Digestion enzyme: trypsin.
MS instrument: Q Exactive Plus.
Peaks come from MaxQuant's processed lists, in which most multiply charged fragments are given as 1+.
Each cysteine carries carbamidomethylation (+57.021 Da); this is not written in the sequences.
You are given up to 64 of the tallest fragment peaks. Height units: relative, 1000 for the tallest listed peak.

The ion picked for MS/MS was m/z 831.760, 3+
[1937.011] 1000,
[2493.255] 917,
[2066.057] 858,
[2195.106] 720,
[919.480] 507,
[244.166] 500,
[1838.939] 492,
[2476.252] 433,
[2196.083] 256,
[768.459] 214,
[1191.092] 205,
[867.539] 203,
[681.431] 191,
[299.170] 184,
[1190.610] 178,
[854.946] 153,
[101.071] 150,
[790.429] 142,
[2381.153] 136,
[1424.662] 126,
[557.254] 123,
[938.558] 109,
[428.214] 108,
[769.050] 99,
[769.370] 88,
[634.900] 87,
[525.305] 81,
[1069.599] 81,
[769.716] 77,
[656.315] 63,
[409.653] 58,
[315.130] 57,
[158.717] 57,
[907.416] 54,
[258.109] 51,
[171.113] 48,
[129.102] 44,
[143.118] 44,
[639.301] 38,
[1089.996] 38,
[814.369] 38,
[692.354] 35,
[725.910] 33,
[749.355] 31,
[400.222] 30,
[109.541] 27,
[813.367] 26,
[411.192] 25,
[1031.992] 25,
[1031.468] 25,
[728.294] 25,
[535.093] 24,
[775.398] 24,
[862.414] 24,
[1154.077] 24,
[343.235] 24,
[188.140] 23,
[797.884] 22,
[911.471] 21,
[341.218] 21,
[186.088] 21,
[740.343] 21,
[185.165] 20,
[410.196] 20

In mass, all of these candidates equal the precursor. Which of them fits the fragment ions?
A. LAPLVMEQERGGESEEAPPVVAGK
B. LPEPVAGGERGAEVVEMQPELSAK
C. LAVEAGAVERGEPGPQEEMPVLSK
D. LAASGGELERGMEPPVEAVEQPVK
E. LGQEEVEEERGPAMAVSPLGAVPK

Choose E, LGQEEVEEERGPAMAVSPLGAVPK. How many b and y ions does each candidate match? 1 for A, 1 for B, 2 for C, 5 for D and 22 for E.

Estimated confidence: 0.99
Peak annotations: 101.071 (Q immonium), 129.102 (y(1)-H2O), 143.118 (a(2)), 171.113 (b(2)), 186.088 (int(GQ)), 244.166 (y(2)), 258.109 (int(QE)), 299.170 (b(3)), 315.130 (int(GQE)), 341.218 (y(7)++), 343.235 (y(3)), 410.196 (b(4)-H2O), 411.192 (b(4)-NH3), 428.214 (b(4)), 557.254 (b(5)), 639.301 (b(6)-NH3), 656.315 (b(6)), 681.431 (y(7)), 725.910 (y(15)++), 768.459 (y(8)), 790.429 (y(16)++), 854.946 (y(17)++), 867.539 (y(9)), 919.480 (y(18)++), 938.558 (y(10)), 1031.992 (b(20)-NH3++), 1069.599 (y(11)), 1190.610 (y(23)++), 1424.662 (b(13)), 1937.011 (y(19)), 2066.057 (y(20)), 2195.106 (y(21)), 2493.255 (precursor)